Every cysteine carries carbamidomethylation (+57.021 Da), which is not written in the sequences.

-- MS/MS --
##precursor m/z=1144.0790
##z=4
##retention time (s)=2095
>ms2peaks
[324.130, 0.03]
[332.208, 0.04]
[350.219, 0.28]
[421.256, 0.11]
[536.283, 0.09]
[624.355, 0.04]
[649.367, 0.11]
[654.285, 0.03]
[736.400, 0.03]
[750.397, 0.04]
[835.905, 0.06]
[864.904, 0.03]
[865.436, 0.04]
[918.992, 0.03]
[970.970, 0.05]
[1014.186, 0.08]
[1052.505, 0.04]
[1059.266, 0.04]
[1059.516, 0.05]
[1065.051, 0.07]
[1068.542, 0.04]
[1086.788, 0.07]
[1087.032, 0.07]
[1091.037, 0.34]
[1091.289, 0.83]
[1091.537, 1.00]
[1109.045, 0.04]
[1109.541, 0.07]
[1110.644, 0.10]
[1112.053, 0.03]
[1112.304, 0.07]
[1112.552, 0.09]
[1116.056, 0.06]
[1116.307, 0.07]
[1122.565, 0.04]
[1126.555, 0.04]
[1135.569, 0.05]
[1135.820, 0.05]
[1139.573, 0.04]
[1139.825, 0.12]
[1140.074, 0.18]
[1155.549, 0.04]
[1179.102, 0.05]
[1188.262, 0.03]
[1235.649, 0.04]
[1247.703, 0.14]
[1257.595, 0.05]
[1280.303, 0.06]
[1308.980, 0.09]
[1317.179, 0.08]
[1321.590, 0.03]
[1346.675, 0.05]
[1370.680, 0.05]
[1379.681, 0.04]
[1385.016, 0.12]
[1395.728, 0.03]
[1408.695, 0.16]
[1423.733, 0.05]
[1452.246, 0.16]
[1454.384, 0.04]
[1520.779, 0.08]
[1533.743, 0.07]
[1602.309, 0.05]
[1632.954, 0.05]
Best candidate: LVHADLSEFNMLYHGGGVYIIDVSQSVEHDHPHALEFLRK (prob. 99%)
Formula: C207H310N56O60S
Calculated mass: 4572.2649 Da
Error: +4.8 ppm
Share of listed intensity explained: 84%
Bond coverage: 21 of 39
From protein: Serine/threonine-protein kinase RIO1 (RIOK1, Q9BRS2)
Location: 320-359
Neutral mass: 4572.287 Da
Interpreted peaks: 1091.537 -> y(38)++++ 13C2, 1091.289 -> y(38)++++ 13C, 1091.037 -> y(38)++++, 350.219 -> b(3), 1140.074 -> precursor-NH3++++ 13C, 1452.246 -> y(26)++, 1408.695 -> y(37)+++, 1247.703 -> y(10), 1385.016 -> y(36)+++, 1139.825 -> precursor-NH3++++, 649.367 -> b(6), 421.256 -> b(4), 1110.644 -> y(9), 1308.980 -> y(34)+++, 536.283 -> b(5), 1520.779 -> y(27)++, 1317.179 -> y(22)++, 1014.186 -> y(27)+++, 1065.051 -> y(18)++, 1109.541 -> b(30)+++, 1533.743 -> b(13), 835.905 -> b(14)++, 970.970 -> b(18)++, 1179.102 -> y(20)++, 1423.733 -> y(25)++, 1257.595 -> b(11), 1370.680 -> b(12), 1602.309 -> y(28)++, 1346.675 -> y(35)+++, 1122.565 -> y(19)++, 1139.573 -> precursor-H2O++++, 750.397 -> y(12)++, 624.355 -> y(10)++, 1052.505 -> b(19)++, 1126.555 -> b(10), 865.436 -> b(8), 1109.045 -> b(20)++, 1454.384 -> y(38)+++, 1068.542 -> y(28)+++, 332.208 -> b(3)-H2O, 1235.649 -> y(21)++, 736.400 -> b(7), 324.130 -> internal-HAD

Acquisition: The sample derives from Homo sapiens. The sample: strain: HEK293T; material: cells; treatment: control immunoprecipitation. Proteolysis: trypsin. Method used for fragmentation: HCD.